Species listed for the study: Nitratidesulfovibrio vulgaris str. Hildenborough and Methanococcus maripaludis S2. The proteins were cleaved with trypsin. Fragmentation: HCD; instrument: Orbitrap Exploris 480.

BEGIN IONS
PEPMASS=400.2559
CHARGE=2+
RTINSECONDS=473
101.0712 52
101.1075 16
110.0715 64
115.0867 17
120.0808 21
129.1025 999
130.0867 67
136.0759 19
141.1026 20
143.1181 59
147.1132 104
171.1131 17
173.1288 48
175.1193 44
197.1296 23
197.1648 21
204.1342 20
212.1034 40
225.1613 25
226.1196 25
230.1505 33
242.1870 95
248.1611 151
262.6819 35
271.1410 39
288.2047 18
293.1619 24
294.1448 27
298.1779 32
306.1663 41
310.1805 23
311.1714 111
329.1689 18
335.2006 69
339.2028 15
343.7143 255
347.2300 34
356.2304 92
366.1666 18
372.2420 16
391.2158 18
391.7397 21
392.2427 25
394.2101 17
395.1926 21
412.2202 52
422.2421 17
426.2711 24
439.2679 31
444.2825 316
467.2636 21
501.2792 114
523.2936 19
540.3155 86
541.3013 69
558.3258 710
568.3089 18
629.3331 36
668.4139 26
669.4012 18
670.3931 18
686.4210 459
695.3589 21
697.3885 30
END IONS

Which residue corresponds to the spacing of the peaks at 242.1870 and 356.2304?
Spacing 114.0434 -> asparagine (N), residue mass 114.0429.

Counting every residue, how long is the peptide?
Residues: 7.

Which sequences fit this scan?
IKNPVTK
Est. probability: 99%

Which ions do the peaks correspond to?
147.11 y1+ +K; 248.16 y2+ +T; 347.23 y3+ +V; 444.28 y4+ +P; 558.33 y5+ +N; 686.42 y6+ +K; 343.71 y6++; 242.19 b2+ +IK; 356.23 b3+ +N; 129.10 y1-H2O+; 130.09 y1-NH3+; 230.15 y2-H2O+; 426.27 y4-H2O+; 540.32 y5-H2O+; 541.30 y5-NH3+; 668.41 y6-H2O+; 669.40 y6-NH3+; 335.20 y6-NH3++; 225.16 b2-NH3+; 339.20 b3-NH3+; 391.74 prec-NH3++; 197.13 int. PV; 212.10 int. NP; 298.18 int. PVT; 311.17 int. NPV; 412.22 int. NPVT; 439.27 int. KNPV; 101.11 imm K

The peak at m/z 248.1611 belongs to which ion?
Ion: y2+. m/z: 248.1611. Corresponds to the last 2 residues (TK), charge 1+.